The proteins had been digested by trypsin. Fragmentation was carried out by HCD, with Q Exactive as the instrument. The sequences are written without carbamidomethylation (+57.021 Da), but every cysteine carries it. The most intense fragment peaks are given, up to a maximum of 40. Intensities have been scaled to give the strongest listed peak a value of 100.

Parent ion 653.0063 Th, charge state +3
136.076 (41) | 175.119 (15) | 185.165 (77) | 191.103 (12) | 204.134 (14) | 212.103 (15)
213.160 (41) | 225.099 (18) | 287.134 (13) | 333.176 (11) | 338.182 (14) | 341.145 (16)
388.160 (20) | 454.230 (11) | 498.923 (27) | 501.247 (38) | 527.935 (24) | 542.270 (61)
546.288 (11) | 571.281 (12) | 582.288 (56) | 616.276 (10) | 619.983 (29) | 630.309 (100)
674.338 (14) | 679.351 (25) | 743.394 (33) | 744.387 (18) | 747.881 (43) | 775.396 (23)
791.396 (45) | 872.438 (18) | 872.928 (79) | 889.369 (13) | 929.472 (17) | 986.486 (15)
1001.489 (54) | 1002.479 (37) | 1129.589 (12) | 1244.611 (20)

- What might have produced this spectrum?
  VLYSHIDKPETQEIER, 99%

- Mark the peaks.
  136.076 is imm Y | 175.119 is y1 | 185.165 is a2 | 213.160 is b2 | 225.099 is int(SH) | 287.134 is y2-NH3 | 338.182 is int(SHI) | 388.160 is int(YSH) | 501.247 is y8++ | 527.935 is y13+++ | 546.288 is y4 | 582.288 is y14+++ | 619.983 is y15+++ | 679.351 is y11++ | 747.881 is y12++ | 775.396 is y6 | 791.396 is y13++ | 872.928 is y14++ | 929.472 is y15++ | 1001.489 is y8 | 1129.589 is y9 | 1244.611 is y10
Probable second peptide in the scan: YGPNELPAEEGK, charge 2, m/z 652.31; its peaks: 204.134 is y2 | 333.176 is y3 | 630.309 is y6 | 743.394 is y7 | 872.438 is y8